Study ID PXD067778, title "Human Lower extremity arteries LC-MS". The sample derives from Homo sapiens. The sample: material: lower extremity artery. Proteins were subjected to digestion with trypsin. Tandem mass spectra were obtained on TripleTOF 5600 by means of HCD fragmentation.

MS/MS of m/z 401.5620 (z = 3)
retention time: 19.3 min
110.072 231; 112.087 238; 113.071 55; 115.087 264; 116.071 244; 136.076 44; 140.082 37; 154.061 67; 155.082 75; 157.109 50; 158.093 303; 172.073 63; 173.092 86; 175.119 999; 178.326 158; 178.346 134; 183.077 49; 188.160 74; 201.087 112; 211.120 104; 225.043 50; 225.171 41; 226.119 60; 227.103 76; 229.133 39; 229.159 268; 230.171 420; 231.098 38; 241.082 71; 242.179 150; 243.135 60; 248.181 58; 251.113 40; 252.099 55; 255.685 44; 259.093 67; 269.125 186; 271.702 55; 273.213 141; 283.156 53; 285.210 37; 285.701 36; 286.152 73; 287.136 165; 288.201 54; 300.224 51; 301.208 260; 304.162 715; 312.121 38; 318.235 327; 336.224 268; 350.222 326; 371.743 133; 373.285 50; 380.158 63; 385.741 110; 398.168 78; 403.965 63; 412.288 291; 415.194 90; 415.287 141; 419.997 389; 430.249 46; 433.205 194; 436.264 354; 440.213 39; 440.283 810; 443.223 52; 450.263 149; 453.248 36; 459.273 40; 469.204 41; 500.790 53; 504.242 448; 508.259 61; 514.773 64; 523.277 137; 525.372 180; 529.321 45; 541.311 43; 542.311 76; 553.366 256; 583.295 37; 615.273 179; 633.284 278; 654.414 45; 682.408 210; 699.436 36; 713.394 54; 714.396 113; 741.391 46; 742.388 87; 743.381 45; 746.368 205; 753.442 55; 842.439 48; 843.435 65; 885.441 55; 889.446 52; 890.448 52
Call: [+229.1629]-ARLEAEER - 99%
PTMs: a TMT 6/10/11-plex tag on the N-terminus | Chemical formula: C47[13C]4H88N15[15N]O17 | Precursor error: +2.0 ppm | Explained intensity: 55% | Backbone bonds with an ion: 7 of 7
Peak identities:
- y1, 175.119
- y2, 304.162
- y3, 433.205
- y4, 504.242
- y5, 633.284
- y6, 746.368
- b1, 301.208
- b2^2+, 229.159
- b3^2+, 285.701
- b4, 699.436
- b4^2+, 350.222
- b5^2+, 385.741
- b6^2+, 450.263
- y1-18, 157.109
- y1-17, 158.093
- y2-18, 286.152
- y2-17, 287.136
- y3-18, 415.194
- y5-18, 615.273
- y7-17, 885.441
- y7-17^2+, 443.223
- b2-17, 440.283
- b3-17, 553.366
- b4-17, 682.408
- b5-17, 753.442
- a1, 273.213
- int EA-28, 173.092
- int EA-18, 183.077
- int EA, 201.087
- int EE-28, 231.098
- int EE-18, 241.082
- int LE, 243.135
- int EE, 259.093
- immonium R-17, 112.087
- tag ion, 230.171